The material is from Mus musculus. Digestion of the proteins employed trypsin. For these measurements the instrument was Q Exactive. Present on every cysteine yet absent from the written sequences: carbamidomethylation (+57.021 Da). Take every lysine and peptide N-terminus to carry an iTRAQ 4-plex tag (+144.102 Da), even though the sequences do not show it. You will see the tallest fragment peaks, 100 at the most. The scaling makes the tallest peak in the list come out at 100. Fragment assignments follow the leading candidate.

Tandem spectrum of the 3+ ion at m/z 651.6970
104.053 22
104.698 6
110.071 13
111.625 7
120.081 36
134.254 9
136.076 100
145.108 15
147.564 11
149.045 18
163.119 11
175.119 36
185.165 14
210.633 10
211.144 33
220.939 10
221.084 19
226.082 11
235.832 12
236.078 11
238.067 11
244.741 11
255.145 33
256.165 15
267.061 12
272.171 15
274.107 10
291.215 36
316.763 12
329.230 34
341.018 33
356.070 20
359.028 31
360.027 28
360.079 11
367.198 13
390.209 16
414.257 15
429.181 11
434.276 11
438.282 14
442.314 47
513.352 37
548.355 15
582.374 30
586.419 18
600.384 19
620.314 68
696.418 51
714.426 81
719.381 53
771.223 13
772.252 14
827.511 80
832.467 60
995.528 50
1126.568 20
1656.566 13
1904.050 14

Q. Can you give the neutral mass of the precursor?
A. Subtract 1.00728 from the m/z and multiply the result by 3: 1952.069 Da.

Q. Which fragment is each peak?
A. imm M (104.053) | imm Y (136.076) | whole tag (145.108) | y1 (175.119) | y2-NH3 (255.145) | y2 (272.171) | b2 (329.230) | b3 (442.314) | b4 (513.352) | b5-H2O (582.374) | b5 (600.384) | y5 (620.314) | b6-H2O (696.418) | b6 (714.426) | y6 (719.381) | b7 (827.511) | y7 (832.467) | y8 (995.528) | y9 (1126.568)

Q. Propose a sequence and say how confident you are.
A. AIIASNIMYIVGQYPR [0.99]